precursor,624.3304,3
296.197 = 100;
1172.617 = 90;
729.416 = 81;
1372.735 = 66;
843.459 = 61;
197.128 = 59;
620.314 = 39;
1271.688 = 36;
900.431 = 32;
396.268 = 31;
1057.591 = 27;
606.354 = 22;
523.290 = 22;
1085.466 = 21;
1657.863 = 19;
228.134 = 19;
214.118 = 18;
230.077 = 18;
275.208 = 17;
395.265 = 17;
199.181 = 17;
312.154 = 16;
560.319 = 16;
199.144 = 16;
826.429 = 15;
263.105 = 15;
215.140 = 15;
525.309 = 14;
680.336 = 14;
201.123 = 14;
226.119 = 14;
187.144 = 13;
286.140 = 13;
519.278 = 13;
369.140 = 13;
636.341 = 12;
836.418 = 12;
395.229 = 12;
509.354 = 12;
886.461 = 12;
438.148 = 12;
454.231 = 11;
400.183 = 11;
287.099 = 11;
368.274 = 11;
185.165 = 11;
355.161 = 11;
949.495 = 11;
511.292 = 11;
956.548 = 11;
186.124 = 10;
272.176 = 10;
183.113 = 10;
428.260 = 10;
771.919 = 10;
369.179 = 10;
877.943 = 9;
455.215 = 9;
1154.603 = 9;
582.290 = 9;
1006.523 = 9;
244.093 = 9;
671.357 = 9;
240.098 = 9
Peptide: VNDGLTVDTINPLEDKK (99%)
Chemical formula: C80H135N21O30
Theoretical neutral mass: 1869.9684 Da
Explained intensity: 56%
Cleavages seen: 12 of 16
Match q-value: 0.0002
Order taken from the database: G4-L5, P12-L13, E14-D15
Fragment assignments:
296.197 = 100 <unassigned>;
1172.617 = 90 <y10>;
729.416 = 81 <y6>;
1372.735 = 66 <y12>;
843.459 = 61 <y7>;
197.128 = 59 <internal LT-H2O>;
620.314 = 39 <unassigned>;
1271.688 = 36 <y11>;
900.431 = 32 <unassigned>;
396.268 = 31 <unassigned>;
1057.591 = 27 <y9>;
606.354 = 22 <unassigned>;
523.290 = 22 <unassigned>;
1085.466 = 21 <unassigned>;
1657.863 = 19 <y15>;
228.134 = 19 <internal IN>;
214.118 = 18 <b2>;
230.077 = 18 <internal ND>;
275.208 = 17 <y2>;
395.265 = 17 <unassigned>;
199.181 = 17 <unassigned>;
312.154 = 16 <unassigned>;
560.319 = 16 <unassigned>;
199.144 = 16 <unassigned>;
826.429 = 15 <y7-NH3>;
263.105 = 15 <unassigned>;
215.140 = 15 <internal LT>;
525.309 = 14 <unassigned>;
680.336 = 14 <unassigned>;
201.123 = 14 <internal TV>;
226.119 = 14 <unassigned>;
187.144 = 13 <internal LT-CO>;
286.140 = 13 <internal DGL>;
519.278 = 13 <y4>;
369.140 = 13 <b4-NH3>;
636.341 = 12 <y11²⁺>;
836.418 = 12 <unassigned>;
395.229 = 12 <unassigned>;
509.354 = 12 <unassigned>;
886.461 = 12 <y16²⁺>;
438.148 = 12 <unassigned>;
454.231 = 11 <internal NPLE>;
400.183 = 11 <internal NDGL>;
287.099 = 11 <internal NDG>;
368.274 = 11 <unassigned>;
185.165 = 11 <unassigned>;
355.161 = 11 <unassigned>;
949.495 = 11 <unassigned>;
511.292 = 11 <unassigned>;
956.548 = 11 <y8>;
186.124 = 10 <a2>;
272.176 = 10 <unassigned>;
183.113 = 10 <internal TV-H2O>;
428.260 = 10 <unassigned>;
771.919 = 10 <y14²⁺>;
369.179 = 10 <unassigned>;
877.943 = 9 <y16-NH3²⁺>;
455.215 = 9 <internal PLED>;
1154.603 = 9 <y10-H2O>;
582.290 = 9 <b6-H2O>;
1006.523 = 9 <unassigned>;
244.093 = 9 <unassigned>;
671.357 = 9 <unassigned>;
240.098 = 9 <unassigned>

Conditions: organism=Saccharomyces cerevisiae. Sample conditions: material: affinity pull-down eluate. Peptides were produced with trypsin as the protease. What were the spectra measured on? Orbitrap Fusion Lumos. Fragment peaks have been charge-reduced to 1+ wherever their charge could be determined.